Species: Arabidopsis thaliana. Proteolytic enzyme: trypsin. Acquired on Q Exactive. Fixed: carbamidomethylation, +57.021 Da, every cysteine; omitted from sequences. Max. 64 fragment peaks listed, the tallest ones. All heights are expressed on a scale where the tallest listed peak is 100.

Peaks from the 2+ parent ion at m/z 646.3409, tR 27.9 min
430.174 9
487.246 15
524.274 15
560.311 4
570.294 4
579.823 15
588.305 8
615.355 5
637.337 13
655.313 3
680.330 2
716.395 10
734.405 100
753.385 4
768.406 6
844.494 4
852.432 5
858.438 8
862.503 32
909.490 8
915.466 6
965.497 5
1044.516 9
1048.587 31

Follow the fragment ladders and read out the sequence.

The precursor is at m/z 646.3409, its charge is 2+, and its neutral mass is 1290.667 Da.

y-ion ladder, read starting at the C-terminus, from H2O plus a proton (19.018):
y? 524.274: +505.256 = an unread stretch
y? 734.405: +210.131 = a gap that may be L/I + P (this step gives no order)
y? 862.503: +128.098 = K
y? 1048.587: +186.084 = W
Interval from the last y ion to the full peptide (MH+): 243.09 = a gap that may be D + Q, or E + N, or G + W (this step gives no order)

We read the b series from the N-terminus, starting from a proton (1.007):
b? 430.174: +429.167 = an unread stretch
b? 655.313: +225.139 = a gap that may be K + P (this step gives no order)
b? 768.406: +113.093 = L/I
b? 915.466: +147.060 = F
b? 1044.516: +129.050 = E
Beyond the last b ion, up to the whole peptide (MH+, less water): 229.15 = a gap that may be K + T (this step gives no order)

From b 655.313, y 734.405 and the neutral mass: 97.04 = P

So far the sequence reads <gap 243.09>WKPLFE<gap 229.15>, with masses in place of the unread parts. Any L could be I.

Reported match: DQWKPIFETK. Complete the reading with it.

Gap 243.09 -> DQ (243.086)
Gap 229.15 -> TK (229.143)
Its calculated mass is 1290.661 Da, and the precursor gives 1290.667.

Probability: 0.99
What each peak is: 524.274 (y4) | 734.405 (y6 +PI) | 862.503 (y7 +K) | 1048.587 (y8 +W) | 430.174 (b3 +DQW) | 655.313 (b5 +KP) | 768.406 (b6 +I) | 915.466 (b7 +F) | 1044.516 (b8 +E) | 716.395 (y6-18) | 844.494 (y7-18) | 579.823 (y9-18^2) | 637.337 (prec-18^2) | 588.305 (int PIFET)